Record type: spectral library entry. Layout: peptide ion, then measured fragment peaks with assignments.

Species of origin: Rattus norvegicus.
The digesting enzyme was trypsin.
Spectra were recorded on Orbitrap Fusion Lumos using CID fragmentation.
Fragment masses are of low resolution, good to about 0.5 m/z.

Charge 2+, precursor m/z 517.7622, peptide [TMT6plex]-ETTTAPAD
169.1: 26
230.2: 19
301.5: 23
302.2: 583 "y3"
303.2: 14
347.2: 18
373.1: 20 "y4"
376.3: 22
411.2: 16
415.6: 69
418.8: 10
425.7: 143
431.7: 59
451.3: 194
459.6: 18
460.3: 37 "b2"
461.3: 52
467.9: 22
469.2: 15
473.1: 277
474.1: 24
482.5: 11
486.0: 24
487.0: 14
488.0: 10
489.5: 15
496.0: 21
496.7: 21
499.8: 25
501.4: 16
502.5: 12
503.3: 20
505.2: 13
506.3: 23
507.2: 12
508.8: 122 "precursor-H2O^2+"
511.8: 25
561.4: 13
562.5: 10
659.3: 14
662.3: 28 "b4"
688.3: 14
732.4: 21
733.3: 1000 "b5"
734.4: 37 "b5 13C"
850.4: 15
875.4: 18
876.5: 43
877.4: 17
Estimated probability: 95%